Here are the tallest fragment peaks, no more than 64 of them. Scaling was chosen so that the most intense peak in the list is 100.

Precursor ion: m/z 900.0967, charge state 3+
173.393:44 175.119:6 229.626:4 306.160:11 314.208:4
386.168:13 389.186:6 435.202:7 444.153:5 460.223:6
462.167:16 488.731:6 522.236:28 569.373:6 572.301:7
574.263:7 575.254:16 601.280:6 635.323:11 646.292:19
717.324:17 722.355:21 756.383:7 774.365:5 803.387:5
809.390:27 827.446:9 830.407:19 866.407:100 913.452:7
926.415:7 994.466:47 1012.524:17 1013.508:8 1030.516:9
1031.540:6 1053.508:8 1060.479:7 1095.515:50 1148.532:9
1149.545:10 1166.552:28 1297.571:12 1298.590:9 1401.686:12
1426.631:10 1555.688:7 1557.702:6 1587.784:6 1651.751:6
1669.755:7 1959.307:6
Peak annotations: 175.119 -> y1+ +R | 306.160 -> y2+ +M | 435.202 -> y3+ +E | 522.236 -> y4+ +S | 635.323 -> y5+ +L | 722.355 -> y6+ +S | 809.390 -> y7+ +S | 866.407 -> y8+ +G | 994.466 -> y9+ +Q | 1095.515 -> y10+ +T | 1166.552 -> y11+ +A | 1297.571 -> y12+ +M | 1426.631 -> y13+ +E | 1555.688 -> y14+ +E | 462.167 -> b5+ | 575.254 -> b6+ +I | 646.292 -> b7+ +A | 717.324 -> b8+ +A | 830.407 -> b9+ +L | 1030.516 -> b11+ +TV | 1401.686 -> b14+ +LEE | 488.731 -> y9-H2O++ | 1148.532 -> y11-H2O+ | 1651.751 -> y15-NH3+ | 926.415 -> y17-NH3++ | 1053.508 -> y20-H2O++ | 444.153 -> b5-H2O+ | 913.452 -> b10-H2O+ | 1012.524 -> b11-H2O+ | 314.208 -> internal-LTV | 389.186 -> internal-SGMI | 1149.545 -> y11-H2O+ isotope
Proposed peptide: ADSGMIAALTVLEEMATQGSSLSEMR
Probability correct: 99%
Modified residues: none; Formula: C110H188N30O42S3; Precursor error: +0.9 ppm; Backbone bonds with an ion: 20 of 25; Taxon: Ferrimicrobium acidiphilum; Measured neutral mass: 2697.268 Da

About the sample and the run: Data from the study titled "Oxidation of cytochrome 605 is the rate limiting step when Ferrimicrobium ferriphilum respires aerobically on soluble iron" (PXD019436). The sample is from Ferrimicrobium acidiphilum DSM 19497. The protease used was trypsin. Data were collected with HCD fragmentation on Orbitrap Fusion.